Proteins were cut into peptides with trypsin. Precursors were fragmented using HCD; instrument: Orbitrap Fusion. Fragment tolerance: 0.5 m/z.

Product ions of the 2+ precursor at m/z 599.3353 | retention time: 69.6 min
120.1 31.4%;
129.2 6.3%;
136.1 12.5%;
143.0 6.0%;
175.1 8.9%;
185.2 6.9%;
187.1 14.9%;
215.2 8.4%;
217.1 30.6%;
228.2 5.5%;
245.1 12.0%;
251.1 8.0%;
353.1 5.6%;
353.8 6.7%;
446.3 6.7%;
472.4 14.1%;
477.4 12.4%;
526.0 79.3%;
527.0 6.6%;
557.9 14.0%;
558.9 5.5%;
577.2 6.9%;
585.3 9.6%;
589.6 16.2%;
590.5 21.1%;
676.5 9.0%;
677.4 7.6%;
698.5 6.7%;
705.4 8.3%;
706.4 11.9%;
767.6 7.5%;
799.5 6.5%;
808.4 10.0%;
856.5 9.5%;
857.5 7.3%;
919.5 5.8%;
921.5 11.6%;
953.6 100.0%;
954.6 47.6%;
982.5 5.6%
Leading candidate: FPPGTILPAER (confidence 99%)
Modifications: none | Formula: C56H88N14O15 | Explained intensity: 56% | Backbone bonds with an ion: 6 of 10 | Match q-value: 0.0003 | Order taken from the database: T5-I6, L7-E10
What each peak is:
m/z 175.1: y1
m/z 585.3: y5
m/z 799.5: y7
m/z 856.5: y8
m/z 953.6: y9
m/z 477.4: y9^2+
m/z 526.0: y10^2+
m/z 245.1: b2
m/z 228.2: b2-17
m/z 217.1: a2
m/z 590.5: parent-18^2+
m/z 954.6: y9 iso1